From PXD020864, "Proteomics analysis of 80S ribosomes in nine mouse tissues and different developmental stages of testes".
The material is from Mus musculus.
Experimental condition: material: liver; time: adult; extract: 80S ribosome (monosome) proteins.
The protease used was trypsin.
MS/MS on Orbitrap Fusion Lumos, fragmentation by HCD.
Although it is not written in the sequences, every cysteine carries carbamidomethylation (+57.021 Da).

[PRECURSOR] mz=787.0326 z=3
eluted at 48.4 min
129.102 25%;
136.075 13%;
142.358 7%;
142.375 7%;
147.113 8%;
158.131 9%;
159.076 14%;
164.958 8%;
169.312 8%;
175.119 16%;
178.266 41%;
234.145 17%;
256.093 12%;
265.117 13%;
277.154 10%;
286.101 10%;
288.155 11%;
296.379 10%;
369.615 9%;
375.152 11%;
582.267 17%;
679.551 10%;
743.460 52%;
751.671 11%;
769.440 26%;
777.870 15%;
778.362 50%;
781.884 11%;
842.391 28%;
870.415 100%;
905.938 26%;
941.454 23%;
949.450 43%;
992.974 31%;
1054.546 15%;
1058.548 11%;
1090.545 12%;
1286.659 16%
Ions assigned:
129.102 → y1-H2O
136.075 → imm Y
147.113 → y1
159.076 → b2
234.145 → y2
256.093 → b3-H2O
375.152 → b4
842.391 → y8
870.415 → y16 2+
905.938 → y17 2+
941.454 → y9
949.450 → y18 2+
992.974 → y19 2+
1054.546 → y10
Best candidate: ASDTSSAPEDSEKLVGDSVSYSK [90%]
Theoretical neutral mass: 2358.0711 Da | Matched intensity: 48% | Organism: Mus musculus